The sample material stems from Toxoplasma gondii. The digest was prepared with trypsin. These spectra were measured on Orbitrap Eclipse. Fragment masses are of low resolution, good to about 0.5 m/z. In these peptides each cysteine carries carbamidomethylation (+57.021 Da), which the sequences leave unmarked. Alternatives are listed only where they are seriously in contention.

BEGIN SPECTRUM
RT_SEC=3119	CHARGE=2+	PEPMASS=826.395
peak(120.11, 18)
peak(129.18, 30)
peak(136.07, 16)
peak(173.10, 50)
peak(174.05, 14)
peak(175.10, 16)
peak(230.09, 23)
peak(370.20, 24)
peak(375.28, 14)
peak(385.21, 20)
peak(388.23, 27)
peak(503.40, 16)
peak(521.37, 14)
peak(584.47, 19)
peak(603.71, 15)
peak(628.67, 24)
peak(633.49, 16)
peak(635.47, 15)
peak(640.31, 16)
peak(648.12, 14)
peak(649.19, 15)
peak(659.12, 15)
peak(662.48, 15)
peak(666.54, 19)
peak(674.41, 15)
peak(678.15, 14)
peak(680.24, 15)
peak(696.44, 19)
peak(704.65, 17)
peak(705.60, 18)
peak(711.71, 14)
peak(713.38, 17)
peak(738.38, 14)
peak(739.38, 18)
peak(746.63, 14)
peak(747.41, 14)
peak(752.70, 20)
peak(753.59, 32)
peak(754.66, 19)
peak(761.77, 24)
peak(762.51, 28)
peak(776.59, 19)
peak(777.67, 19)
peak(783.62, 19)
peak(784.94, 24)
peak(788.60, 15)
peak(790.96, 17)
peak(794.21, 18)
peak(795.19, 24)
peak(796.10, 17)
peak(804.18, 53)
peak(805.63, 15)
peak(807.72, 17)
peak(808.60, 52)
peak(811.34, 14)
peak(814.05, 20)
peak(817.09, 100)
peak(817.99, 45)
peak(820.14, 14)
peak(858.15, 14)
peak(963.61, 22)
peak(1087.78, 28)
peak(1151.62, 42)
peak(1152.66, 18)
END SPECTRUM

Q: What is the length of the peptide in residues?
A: 15 residues.

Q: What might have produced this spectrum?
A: NDGTISTEELAQVM[Oxidation]K (confidence 99%)

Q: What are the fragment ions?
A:
ion	m/z
y1-18	129.18
b2	230.09
b4-18	370.20
y3-18	375.28
b4	388.23
y4-18	503.40
y4	521.37
prec-18^2	817.09
y8	963.61
y10	1151.62
y10 isotope	1152.66

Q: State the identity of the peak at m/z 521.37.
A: m/z 521.37 is labelled y4, which refers to the last 4 residues (QVMK), charge 1+.